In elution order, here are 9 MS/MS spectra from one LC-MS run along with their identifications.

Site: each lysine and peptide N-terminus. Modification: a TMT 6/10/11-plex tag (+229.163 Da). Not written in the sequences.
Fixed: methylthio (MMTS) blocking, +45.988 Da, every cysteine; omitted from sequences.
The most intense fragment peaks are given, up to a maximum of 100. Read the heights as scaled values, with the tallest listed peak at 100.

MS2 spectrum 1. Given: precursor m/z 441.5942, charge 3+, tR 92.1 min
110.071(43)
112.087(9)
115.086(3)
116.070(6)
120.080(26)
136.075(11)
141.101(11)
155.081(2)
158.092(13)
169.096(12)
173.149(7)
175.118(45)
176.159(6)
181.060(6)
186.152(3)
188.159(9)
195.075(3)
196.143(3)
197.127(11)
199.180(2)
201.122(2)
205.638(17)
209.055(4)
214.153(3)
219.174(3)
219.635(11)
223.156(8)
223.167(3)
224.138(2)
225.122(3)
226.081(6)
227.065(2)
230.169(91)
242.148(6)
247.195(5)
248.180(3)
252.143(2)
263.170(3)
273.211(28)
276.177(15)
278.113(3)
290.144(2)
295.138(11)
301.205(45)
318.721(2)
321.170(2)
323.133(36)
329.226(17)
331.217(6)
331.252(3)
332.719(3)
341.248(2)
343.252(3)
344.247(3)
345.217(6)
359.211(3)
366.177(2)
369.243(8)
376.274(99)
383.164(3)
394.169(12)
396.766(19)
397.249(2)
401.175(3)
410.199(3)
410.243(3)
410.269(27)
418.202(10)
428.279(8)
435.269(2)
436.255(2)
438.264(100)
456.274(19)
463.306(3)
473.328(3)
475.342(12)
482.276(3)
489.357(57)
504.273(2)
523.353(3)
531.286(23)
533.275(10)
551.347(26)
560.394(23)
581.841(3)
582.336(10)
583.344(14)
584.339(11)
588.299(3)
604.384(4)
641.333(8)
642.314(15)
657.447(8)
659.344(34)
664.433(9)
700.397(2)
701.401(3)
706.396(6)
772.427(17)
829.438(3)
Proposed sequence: AHLLQLQDR (prob. 0.99)
Calculated monoisotopic mass: 1321.7669 Da | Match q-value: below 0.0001 | Observed mass: 1321.761 Da
Explained peaks: Imm-H = 110.071; Imm-R-NH3 = 112.087; y1-NH3 = 158.092; y1 = 175.118; b2(2+) = 219.635; whole tag = 230.169; a1 = 273.211; b3(2+) = 276.177; y2 = 290.144; b1 = 301.205; y5-H2O(2+) = 321.170; b4(2+) = 332.719; y3-NH3 = 401.175; a2 = 410.269; y3 = 418.202; b2 = 438.264; a3 = 523.353; y4 = 531.286; b3 = 551.347; y5-H2O = 641.333; y5-NH3 = 642.314; y5 = 659.344; b4 = 664.433; y6 = 772.427

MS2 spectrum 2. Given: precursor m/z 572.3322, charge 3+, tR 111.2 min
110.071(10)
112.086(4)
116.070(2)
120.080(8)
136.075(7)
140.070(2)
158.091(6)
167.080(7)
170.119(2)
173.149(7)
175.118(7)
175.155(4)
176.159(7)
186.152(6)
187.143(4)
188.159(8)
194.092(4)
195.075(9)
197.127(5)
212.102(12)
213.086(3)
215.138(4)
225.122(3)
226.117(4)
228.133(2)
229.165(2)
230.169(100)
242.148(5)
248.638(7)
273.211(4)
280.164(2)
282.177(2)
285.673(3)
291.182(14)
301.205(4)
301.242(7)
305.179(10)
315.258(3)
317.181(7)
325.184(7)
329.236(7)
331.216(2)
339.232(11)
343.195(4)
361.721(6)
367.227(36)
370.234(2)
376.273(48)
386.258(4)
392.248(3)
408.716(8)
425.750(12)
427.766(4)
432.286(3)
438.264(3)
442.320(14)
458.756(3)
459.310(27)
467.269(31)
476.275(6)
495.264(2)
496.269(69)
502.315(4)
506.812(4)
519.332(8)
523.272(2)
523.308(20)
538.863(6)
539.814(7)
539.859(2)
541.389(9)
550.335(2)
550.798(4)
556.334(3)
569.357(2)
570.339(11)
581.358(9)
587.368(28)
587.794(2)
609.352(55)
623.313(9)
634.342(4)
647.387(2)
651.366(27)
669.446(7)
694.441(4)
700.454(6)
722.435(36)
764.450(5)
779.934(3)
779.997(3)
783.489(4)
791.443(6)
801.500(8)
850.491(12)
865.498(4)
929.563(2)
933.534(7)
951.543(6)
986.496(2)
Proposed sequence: HEIIQTLQM[+15.9949]K (prob. 0.99)
Calculated monoisotopic mass: 1713.9853 Da | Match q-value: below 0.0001 | Observed mass: 1713.975 Da
Explained peaks: Imm-H = 110.071; int. TL-CO = 187.143; int. TL-H2O = 197.127; int. TL = 215.138; whole tag = 230.169; int. IQ = 242.148; b2(2+) = 248.638; b3(2+) = 305.179; int. IQT-H2O = 325.184; a1 = 339.232; int. IQT = 343.195; b4(2+) = 361.721; b1 = 367.227; y1 = 376.273; b5(2+) = 425.750; y2-CH4SO = 459.310; b6-H2O(2+) = 467.269; b6(2+) = 476.275; b2 = 496.269; y2 = 523.308; a3 = 581.358; y3-CH4SO = 587.368; b3 = 609.352; y3-NH3 = 634.342; y3 = 651.366; a4 = 694.441; y4-CH4SO = 700.454; b4 = 722.435; y4 = 764.450; y5-CH4SO = 801.500; b5 = 850.491; y5 = 865.498; b6-H2O = 933.534; b6 = 951.543

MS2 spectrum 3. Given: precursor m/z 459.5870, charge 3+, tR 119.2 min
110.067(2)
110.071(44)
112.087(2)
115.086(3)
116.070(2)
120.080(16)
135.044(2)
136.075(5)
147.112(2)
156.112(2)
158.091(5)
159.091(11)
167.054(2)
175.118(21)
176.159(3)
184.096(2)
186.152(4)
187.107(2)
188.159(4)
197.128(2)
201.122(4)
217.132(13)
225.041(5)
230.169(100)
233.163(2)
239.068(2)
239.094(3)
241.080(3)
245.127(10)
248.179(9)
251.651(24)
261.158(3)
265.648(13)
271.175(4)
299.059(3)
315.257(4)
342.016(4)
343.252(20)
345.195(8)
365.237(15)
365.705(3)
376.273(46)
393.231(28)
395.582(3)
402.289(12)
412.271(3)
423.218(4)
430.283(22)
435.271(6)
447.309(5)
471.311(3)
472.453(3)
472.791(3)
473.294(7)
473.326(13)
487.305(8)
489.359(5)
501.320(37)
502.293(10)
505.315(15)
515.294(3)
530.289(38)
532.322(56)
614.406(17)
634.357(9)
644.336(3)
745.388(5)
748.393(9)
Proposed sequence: YHVTDPFIR (prob. 0.99)
Calculated monoisotopic mass: 1375.7451 Da | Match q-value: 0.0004 | Observed mass: 1375.739 Da
Explained peaks: Imm-H = 110.071; Imm-R-NH3 = 112.087; Imm-F = 120.080; Imm-Y = 136.075; y1-NH3 = 158.091; y1 = 175.118; whole tag = 230.169; b2(2+) = 265.648; y2-NH3 = 271.175; a1 = 365.237; b4(2+) = 365.705; b1 = 393.231; b5(2+) = 423.218; y3 = 435.271; a2 = 502.293; y4-NH3 = 515.294; b2 = 530.289; y4 = 532.322; y6 = 748.393

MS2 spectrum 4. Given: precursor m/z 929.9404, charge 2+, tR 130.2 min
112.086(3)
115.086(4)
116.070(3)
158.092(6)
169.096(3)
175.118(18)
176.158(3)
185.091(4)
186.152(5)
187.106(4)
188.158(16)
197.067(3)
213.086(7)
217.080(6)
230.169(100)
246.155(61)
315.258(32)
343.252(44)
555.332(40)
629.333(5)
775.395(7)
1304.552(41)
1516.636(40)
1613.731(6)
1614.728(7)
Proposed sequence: IPDPDSDDVSEVDAR (prob. 0.90)
Calculated monoisotopic mass: 1857.8795 Da | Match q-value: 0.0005 | Observed mass: 1857.866 Da
Explained peaks: Imm-R-NH3 = 112.086; y1-NH3 = 158.092; int. VS-H2O = 169.096; y1 = 175.118; int. PD-CO = 185.091; int. VS = 187.106; int. PD = 213.086; int. SE = 217.080; whole tag = 230.169; y2 = 246.155; a1 = 315.258; b1 = 343.252; b3 = 555.332; y7 = 775.395; y12 = 1304.552; y14 = 1516.636; b13 = 1613.731; b13 iso1 = 1614.728

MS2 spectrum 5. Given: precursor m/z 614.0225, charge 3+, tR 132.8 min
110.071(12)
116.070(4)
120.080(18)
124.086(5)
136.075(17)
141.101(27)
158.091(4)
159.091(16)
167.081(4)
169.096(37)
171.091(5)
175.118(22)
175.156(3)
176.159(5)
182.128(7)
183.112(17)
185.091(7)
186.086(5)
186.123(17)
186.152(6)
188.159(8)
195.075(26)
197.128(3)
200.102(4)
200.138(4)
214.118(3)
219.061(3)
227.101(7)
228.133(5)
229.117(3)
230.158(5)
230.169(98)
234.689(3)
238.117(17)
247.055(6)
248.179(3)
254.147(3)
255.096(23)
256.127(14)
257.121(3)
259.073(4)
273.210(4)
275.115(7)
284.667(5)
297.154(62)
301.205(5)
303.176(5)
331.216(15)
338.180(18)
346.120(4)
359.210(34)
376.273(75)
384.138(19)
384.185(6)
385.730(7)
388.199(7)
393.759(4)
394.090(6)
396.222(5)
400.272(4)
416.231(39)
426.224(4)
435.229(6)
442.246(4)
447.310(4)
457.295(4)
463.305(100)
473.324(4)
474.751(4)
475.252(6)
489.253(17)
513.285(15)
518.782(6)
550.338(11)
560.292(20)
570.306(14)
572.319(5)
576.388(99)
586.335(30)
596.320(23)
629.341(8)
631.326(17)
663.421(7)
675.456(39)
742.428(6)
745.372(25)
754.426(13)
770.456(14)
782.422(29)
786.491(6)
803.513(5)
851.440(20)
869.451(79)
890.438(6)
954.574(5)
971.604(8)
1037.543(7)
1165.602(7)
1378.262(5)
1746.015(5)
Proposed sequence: EGPTPASPAQVLSK (prob. 0.99)
Calculated monoisotopic mass: 1839.0508 Da | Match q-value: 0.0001 | Observed mass: 1839.046 Da
Explained peaks: int. PA-CO = 141.101; int. SP-H2O = 167.081; int. PA = 169.096; int. SP = 185.091; int. AQ = 200.102; int. QV-CO = 200.138; int. QV = 228.133; whole tag = 230.169; int. GPT-H2O = 238.117; int. GPT = 256.127; int. PAQ = 297.154; a1 = 331.216; b1 = 359.210; y1 = 376.273; int. SPAQ = 384.185; int. PAQV = 396.222; b2 = 416.231; y2 = 463.305; b3 = 513.285; y3 = 576.388; b4-H2O = 596.320; y4 = 675.456; a6 = 754.426; b6 = 782.422; y5-NH3 = 786.491; y5 = 803.513; b7-H2O = 851.440; b7 = 869.451; y7-NH3 = 954.574; y7 = 971.604; b9 = 1037.543; b10 = 1165.602

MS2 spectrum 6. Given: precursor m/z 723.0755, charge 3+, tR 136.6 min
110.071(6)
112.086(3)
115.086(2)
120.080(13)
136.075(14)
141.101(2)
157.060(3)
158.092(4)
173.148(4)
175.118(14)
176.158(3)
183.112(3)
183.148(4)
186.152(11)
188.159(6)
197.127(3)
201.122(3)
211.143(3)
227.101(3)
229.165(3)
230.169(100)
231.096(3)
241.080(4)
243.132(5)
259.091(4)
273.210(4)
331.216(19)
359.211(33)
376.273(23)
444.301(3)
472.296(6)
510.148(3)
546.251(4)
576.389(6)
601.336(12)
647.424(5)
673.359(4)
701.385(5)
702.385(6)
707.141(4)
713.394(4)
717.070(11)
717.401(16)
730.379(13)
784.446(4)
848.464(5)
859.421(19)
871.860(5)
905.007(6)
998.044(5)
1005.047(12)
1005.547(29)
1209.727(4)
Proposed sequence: ELEEEVSNFQKK (prob. 0.99)
Calculated monoisotopic mass: 2166.2141 Da | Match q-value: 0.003 | Observed mass: 2166.205 Da
Explained peaks: Imm-F = 120.080; whole tag = 230.169; a1 = 331.216; b1 = 359.211; y1 = 376.273; a2 = 444.301; b2 = 472.296; b3 = 601.336; a4 = 702.385; prec-H2O(3+) = 717.070; prec-NH3(3+) = 717.401; b4 = 730.379; y10(2+) = 848.464; b5 = 859.421; y11(2+) = 905.007; y6 = 1209.727

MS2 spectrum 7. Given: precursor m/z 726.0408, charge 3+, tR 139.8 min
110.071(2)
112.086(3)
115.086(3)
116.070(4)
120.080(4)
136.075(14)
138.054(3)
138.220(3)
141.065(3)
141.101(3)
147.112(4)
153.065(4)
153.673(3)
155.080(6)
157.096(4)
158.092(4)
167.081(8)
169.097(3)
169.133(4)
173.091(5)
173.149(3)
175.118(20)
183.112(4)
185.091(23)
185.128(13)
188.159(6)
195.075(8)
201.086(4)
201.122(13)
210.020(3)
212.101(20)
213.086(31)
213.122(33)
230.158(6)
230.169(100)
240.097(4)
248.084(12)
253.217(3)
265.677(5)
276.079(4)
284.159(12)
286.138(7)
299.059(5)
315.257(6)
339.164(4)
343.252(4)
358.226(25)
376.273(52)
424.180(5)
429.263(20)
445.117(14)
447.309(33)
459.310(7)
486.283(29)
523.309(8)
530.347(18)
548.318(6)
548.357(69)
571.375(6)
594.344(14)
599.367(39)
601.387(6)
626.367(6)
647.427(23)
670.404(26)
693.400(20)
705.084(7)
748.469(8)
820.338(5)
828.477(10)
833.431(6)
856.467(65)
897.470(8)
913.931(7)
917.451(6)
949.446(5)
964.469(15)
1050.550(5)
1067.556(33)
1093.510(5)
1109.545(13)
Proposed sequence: QAGLAGEPNPDCTVTAK (prob. 0.99)
Calculated monoisotopic mass: 2175.1070 Da | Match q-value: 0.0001 | Observed mass: 2175.101 Da
Explained peaks: int. TA-H2O = 155.080; int. TA = 173.091; int. TV-H2O = 183.112; int. PD-CO = 185.091; int. LA = 185.128; int. TV = 201.122; int. PN = 212.101; int. PD = 213.086; whole tag = 230.169; y3-H2O(2+) = 265.677; b1 = 358.226; y1 = 376.273; int. PNPD = 424.180; b2 = 429.263; y2 = 447.309; b3 = 486.283; y3-H2O = 530.347; y3 = 548.357; a4 = 571.375; b4 = 599.367; y4 = 647.427; b5 = 670.404; y5 = 748.469; a7 = 828.477; b7 = 856.467; y6 = 897.470; b9 = 1067.556; y8 = 1109.545

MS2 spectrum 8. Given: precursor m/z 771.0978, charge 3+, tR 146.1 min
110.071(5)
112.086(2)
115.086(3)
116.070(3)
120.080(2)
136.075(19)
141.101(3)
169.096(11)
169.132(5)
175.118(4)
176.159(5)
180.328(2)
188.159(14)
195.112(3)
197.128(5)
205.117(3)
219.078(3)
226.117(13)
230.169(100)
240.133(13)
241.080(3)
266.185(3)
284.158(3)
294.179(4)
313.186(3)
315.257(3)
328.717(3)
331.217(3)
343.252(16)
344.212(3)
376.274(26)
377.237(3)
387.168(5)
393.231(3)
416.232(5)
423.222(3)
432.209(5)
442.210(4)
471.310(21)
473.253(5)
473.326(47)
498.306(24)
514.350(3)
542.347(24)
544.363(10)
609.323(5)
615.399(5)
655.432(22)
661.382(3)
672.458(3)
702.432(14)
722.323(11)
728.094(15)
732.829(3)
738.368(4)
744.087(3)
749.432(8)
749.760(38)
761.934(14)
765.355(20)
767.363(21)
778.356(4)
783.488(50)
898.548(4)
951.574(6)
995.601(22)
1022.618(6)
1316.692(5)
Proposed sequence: LQALQPAAM[+15.9949]M[+15.9949]PPVSAAPK (prob. 0.99)
Calculated monoisotopic mass: 2310.2845 Da | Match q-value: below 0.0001 | Observed mass: 2310.272 Da
Explained peaks: int. PA-CO = 141.101; int. PA = 169.096; int. PV-CO = 169.132; int. PP = 195.112; int. PV = 197.128; int. AM[+15.9949] = 219.078; int. QP = 226.117; whole tag = 230.169; int. PAA = 240.133; int. PVS = 284.158; int. PPV = 294.179; int. QAL = 313.186; a1 = 315.257; b1 = 343.252; y1 = 376.274; int. PAAM[+15.9949] = 387.168; b2 = 471.310; y2 = 473.326; y8(2+) = 498.306; a3 = 514.350; b3 = 542.347; y3 = 544.363; y4 = 615.399; b4 = 655.432; y5 = 702.432; prec-CH4SO(3+) = 749.760; b5 = 783.488; y7 = 898.548; b7 = 951.574; y8 = 995.601; b8 = 1022.618; b10 = 1316.692

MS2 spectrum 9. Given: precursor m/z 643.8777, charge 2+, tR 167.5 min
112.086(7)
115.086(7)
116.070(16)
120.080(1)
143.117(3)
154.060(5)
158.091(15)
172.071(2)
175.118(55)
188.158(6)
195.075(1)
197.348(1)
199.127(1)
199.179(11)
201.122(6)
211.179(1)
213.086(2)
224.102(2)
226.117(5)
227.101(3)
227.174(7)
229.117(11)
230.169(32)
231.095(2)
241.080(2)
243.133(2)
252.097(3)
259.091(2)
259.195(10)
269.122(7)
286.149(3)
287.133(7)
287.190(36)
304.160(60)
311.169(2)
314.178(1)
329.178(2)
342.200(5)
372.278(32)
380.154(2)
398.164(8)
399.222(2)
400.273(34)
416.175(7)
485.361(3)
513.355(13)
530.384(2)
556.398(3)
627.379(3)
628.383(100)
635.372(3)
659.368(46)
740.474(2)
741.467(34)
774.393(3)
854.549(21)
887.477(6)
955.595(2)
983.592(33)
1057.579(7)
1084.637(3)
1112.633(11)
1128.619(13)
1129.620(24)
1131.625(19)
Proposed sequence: GIIDLIEER (prob. 0.99)
Calculated monoisotopic mass: 1285.7445 Da | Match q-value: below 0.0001 | Observed mass: 1285.741 Da
Explained peaks: Imm-R-NH3 = 112.086; y1-NH3 = 158.091; y1 = 175.118; int. II-CO = 199.179; int. ID-CO = 201.122; int. II = 227.174; int. ID = 229.117; whole tag = 230.169; int. EE-CO = 231.095; int. EE-H2O = 241.080; int. IE = 243.133; int. EE = 259.091; a1 = 259.195; y2-H2O = 286.149; y2-NH3 = 287.133; b1 = 287.190; y2 = 304.160; int. IID = 342.200; a2 = 372.278; b2 = 400.273; y3-NH3 = 416.175; a3 = 485.361; b3 = 513.355; b4 = 628.383; y5 = 659.368; b5 = 741.467; y6 = 774.393; b6 = 854.549; y7 = 887.477; a7 = 955.595; b7 = 983.592; a8 = 1084.637; b8 = 1112.633

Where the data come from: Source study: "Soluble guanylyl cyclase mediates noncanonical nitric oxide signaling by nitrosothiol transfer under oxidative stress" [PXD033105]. Organisms in this study: Mus musculus and Rattus norvegicus. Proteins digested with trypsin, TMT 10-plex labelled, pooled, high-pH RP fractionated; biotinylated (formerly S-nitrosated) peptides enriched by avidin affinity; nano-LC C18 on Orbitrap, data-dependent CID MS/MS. Peptides were generated by digestion with trypsin. The experiment used Q Exactive HF as its mass spectrometer.